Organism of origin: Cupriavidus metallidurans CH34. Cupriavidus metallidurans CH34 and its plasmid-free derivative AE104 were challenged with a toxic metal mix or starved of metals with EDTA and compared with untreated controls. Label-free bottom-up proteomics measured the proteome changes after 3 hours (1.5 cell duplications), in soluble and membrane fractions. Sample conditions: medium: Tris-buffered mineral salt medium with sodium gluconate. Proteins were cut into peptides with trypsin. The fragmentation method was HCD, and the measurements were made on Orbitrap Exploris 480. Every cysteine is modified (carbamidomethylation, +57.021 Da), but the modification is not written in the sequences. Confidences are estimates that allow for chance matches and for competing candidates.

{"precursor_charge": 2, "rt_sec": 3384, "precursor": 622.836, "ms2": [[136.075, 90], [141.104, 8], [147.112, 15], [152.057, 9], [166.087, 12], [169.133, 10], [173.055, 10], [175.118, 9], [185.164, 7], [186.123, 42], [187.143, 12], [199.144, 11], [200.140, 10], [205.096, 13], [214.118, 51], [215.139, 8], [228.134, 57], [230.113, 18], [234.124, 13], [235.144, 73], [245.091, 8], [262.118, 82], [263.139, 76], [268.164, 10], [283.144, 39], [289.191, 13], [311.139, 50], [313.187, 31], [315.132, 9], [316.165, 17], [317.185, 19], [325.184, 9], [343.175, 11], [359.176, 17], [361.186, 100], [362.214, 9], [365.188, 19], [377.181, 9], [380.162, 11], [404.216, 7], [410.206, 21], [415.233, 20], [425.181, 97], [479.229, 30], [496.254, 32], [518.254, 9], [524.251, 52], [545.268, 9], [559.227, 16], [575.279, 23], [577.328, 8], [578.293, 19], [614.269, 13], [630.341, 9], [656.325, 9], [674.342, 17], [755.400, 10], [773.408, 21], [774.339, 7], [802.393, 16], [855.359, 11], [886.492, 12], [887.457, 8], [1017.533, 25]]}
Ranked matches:
* VQMIVVGNEAGK | 0.99
Modified residues: none; Explained intensity: 18%; Bonds covered: 8 of 11; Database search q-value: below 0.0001; From protein: DUF3047 domain-containing protein (Rmet_5933, Q1LAN4); Residues: 184-195; Neutral mass: 1243.657 Da
Identified fragments:
147.11 y1
404.22 y4
518.25 y5
575.28 y6
674.34 y7
773.41 y8
886.49 y9
1017.53 y10
228.13 b2
359.18 b3
186.12 y2-H2O
656.33 y7-H2O
755.40 y8-H2O
200.14 a2